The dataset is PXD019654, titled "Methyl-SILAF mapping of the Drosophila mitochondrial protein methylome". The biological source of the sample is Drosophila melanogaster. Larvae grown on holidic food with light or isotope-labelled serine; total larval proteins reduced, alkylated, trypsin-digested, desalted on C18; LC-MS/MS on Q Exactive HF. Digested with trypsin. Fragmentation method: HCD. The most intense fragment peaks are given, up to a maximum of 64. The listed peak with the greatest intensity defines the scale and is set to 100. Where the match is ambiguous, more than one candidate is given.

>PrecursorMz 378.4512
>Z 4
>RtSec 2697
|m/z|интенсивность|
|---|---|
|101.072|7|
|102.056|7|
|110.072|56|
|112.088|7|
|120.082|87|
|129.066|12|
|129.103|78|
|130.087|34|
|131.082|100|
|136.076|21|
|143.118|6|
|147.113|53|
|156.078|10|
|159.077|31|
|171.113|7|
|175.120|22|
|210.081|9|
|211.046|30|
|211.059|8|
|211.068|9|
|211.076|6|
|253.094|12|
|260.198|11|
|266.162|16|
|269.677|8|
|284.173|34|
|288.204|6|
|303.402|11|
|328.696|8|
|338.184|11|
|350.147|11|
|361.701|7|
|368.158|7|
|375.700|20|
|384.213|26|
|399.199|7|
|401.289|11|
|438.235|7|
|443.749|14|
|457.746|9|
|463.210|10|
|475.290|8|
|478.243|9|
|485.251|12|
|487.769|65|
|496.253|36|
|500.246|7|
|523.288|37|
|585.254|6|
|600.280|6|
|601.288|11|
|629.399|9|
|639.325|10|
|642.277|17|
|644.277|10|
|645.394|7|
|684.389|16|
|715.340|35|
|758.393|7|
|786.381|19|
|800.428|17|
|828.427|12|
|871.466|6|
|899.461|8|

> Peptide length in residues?
It contains 13 residues.

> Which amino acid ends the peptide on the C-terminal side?
Lysine (K).

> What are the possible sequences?
KGEARPQFTPDHK
ID confidence: firm, 99%
Alternatives: none

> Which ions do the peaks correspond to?
y1 147.113, y2 284.173, y3 399.199, y4 496.253, b7++ 384.213, b8++ 457.746, y1-H2O 129.103, y1-NH3 130.087, y2-H2O 266.162, y4-H2O 478.243, b7-NH3++ 375.700, internal PDH 350.147, immonium Q 101.072, immonium E 102.056, immonium H 110.072, immonium R-NH3 112.088, immonium F 120.082

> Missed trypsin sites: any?
Uncut after K1; total 1.

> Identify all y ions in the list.
y1, y2, y3 and y4.